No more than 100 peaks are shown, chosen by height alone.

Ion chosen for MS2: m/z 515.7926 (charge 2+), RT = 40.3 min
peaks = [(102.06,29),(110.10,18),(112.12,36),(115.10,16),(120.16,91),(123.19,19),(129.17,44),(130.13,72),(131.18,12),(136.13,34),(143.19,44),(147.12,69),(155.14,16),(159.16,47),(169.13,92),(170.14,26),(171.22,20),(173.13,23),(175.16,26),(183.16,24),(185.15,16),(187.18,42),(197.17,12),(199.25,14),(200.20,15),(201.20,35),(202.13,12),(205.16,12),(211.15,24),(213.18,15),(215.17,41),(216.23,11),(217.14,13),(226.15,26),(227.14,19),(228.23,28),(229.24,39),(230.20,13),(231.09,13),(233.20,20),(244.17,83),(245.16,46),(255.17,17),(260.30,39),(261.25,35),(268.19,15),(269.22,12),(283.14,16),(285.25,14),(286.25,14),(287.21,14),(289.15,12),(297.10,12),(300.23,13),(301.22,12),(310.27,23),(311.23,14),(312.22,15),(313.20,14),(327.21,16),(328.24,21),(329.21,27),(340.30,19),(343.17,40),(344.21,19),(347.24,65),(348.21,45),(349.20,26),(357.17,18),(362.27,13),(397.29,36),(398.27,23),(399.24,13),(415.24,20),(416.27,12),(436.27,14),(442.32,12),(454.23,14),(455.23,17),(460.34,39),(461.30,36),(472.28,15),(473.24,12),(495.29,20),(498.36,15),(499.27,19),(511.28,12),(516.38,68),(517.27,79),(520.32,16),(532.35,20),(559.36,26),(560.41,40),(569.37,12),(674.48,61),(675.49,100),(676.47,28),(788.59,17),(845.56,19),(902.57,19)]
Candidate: (ac)-SGGLDVLSLK (firm)
PTMs: acetylation on the N-terminus
Matched intensity: 28%
Bond coverage: 9 of 9
Protein match: Small ribosomal subunit protein uS2 (410486, A0A7M7IVZ1)
Residues: 2-11
Taxon: Apis mellifera
Precursor neutral mass: 1029.571 Da
Fragment annotation: y1 +K at 147.12, y2 +L at 260.30, y3 +S at 347.24, y4 +L at 460.34, y5 +V at 559.36, y6 +D at 674.48, b1 +(ac)-S at 130.13, b2 +G at 187.18, b3 +G at 244.17, b4 +L at 357.17, b5 +D at 472.28, y1-H2O at 129.17, b2-H2O at 169.13, b3-H2O at 226.15, b5-H2O at 454.23, a1 at 102.06, a2 at 159.16

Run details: Source species: Apis mellifera. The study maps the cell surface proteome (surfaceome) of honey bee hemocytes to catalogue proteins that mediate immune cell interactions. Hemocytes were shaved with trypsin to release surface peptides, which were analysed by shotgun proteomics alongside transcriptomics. Conditions of this sample: material: hemocytes; extract: cell-surface tryptic shaving peptides. Proteins were subjected to digestion with trypsin. MS/MS on Orbitrap Exploris 240, fragmentation by HCD. MS2 resolution: low (0.5 m/z tolerance).